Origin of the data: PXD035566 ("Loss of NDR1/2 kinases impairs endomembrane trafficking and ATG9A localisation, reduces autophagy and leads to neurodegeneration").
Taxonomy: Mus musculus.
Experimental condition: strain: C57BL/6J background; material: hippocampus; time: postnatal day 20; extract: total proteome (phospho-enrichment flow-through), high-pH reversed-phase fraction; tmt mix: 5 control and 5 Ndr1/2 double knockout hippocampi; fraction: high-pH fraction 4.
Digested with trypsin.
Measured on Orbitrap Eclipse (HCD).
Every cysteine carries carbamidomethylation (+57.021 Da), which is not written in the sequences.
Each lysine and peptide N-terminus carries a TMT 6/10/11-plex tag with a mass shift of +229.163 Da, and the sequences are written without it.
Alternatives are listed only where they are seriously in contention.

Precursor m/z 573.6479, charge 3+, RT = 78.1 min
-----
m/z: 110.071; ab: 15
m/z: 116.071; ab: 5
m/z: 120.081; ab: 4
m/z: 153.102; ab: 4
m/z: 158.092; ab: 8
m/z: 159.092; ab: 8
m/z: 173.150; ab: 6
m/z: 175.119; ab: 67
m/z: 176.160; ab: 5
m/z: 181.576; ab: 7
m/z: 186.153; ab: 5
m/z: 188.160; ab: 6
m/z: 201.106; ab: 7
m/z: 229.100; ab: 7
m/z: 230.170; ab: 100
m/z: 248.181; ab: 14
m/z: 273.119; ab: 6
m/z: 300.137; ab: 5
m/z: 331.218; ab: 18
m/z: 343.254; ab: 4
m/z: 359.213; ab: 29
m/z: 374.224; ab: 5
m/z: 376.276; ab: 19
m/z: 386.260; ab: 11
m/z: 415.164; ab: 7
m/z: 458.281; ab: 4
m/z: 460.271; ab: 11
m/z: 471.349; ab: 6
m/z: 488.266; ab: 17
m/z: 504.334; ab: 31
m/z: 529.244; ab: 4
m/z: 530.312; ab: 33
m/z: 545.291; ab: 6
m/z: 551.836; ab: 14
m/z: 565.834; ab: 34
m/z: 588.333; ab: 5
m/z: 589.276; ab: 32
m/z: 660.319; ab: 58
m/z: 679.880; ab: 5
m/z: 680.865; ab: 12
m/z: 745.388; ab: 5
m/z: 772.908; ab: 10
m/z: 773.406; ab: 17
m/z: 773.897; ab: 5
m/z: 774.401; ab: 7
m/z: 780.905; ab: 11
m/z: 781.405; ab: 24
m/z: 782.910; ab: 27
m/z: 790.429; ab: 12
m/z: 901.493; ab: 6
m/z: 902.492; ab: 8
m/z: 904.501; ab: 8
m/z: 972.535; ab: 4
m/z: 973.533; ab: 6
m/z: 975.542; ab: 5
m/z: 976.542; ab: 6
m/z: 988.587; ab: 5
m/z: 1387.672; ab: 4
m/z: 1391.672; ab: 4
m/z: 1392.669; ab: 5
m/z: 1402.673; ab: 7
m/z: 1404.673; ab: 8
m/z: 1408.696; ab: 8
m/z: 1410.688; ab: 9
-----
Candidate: EWDLKPMADR (prob. 99%)
Modified residues: only the fixed ones | Elemental formula: C71[13C]8H125N17[15N]2O21S | Share of listed intensity explained: 53% | Backbone bonds with an ion: 7 of 9 | Protein: Delta-1-pyrroline-5-carboxylate dehydrogenase, mitochondrial (Aldh4a1, Q8CHT0) | Residues: 114-123 | Species: Mus musculus | Neutral mass: 1717.922 Da
What each peak is: 158.092 y1-NH3; 159.092 W immonium; 175.119 y1; 230.170 tag ion; 273.119 y2-NH3; 300.137 internal PMA; 331.218 a1; 359.213 b1; 415.164 internal PMAD; 530.312 y7²⁺; 545.291 b2; 565.834 b5²⁺; 589.276 y5; 660.319 b3; 679.880 b7²⁺; 680.865 y9²⁺; 772.908 b9²⁺; 773.406 b4